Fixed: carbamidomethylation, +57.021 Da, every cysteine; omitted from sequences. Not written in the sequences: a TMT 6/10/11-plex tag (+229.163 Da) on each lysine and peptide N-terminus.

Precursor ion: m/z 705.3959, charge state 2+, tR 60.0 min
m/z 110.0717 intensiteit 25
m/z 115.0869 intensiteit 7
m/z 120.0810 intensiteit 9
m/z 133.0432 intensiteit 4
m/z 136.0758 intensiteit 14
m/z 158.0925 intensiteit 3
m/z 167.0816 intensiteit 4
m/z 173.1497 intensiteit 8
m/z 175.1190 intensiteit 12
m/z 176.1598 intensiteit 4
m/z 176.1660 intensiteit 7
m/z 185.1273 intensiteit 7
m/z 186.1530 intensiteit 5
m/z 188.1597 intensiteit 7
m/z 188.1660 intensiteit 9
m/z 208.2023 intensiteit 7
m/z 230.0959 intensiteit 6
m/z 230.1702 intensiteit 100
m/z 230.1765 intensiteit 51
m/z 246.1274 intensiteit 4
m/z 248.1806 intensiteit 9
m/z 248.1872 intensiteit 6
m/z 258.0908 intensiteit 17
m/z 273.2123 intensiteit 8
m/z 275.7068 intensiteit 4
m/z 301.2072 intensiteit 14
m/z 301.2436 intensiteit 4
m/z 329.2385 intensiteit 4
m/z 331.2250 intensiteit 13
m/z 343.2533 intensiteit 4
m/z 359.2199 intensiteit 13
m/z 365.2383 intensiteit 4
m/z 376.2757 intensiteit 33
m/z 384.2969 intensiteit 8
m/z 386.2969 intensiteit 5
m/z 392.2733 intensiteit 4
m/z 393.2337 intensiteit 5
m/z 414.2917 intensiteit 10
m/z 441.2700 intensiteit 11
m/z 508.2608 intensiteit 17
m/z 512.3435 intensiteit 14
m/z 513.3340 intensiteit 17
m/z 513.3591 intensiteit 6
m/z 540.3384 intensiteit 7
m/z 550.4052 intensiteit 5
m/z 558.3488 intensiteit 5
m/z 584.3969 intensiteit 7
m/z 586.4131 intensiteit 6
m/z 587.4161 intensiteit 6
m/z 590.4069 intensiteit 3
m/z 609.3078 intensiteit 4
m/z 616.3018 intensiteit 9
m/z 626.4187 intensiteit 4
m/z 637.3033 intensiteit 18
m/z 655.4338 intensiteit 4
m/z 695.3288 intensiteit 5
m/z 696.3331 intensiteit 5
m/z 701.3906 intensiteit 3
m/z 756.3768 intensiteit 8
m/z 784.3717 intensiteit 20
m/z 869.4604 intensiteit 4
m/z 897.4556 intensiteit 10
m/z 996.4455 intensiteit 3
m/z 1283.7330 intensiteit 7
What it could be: {"YDEFIHK": "very strong"}
PTMs: only the fixed ones
Precursor error: +1.1 ppm
Matched intensity: 44%
Backbone bonds with an ion: 6 of 6
Protein: Calmodulin-like protein 4 (CALML4, Q96GE6)
Species: Homo sapiens
Order not shown by the fragments: none
Labelled peaks:
  110.0717 immonium H
  120.0810 immonium F
  136.0758 immonium Y
  230.1702 cleaved tag
  365.2383 a1
  376.2757 y1
  393.2337 b1
  508.2608 b2
  513.3340 y2
  609.3078 a3
  626.4187 y3
  637.3033 b3
  756.3768 a4
  784.3717 b4
  869.4604 a5
  897.4556 b5

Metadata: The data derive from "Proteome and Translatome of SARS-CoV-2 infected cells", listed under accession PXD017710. Organism: Homo sapiens. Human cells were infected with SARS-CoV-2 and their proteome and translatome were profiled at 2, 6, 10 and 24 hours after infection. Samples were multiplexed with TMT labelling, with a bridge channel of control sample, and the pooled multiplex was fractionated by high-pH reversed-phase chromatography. Sample conditions: run type: fraction series; material: cells; fraction: 4. Peptides were produced with trypsin as the protease. Instrument: Q Exactive HF, HCD.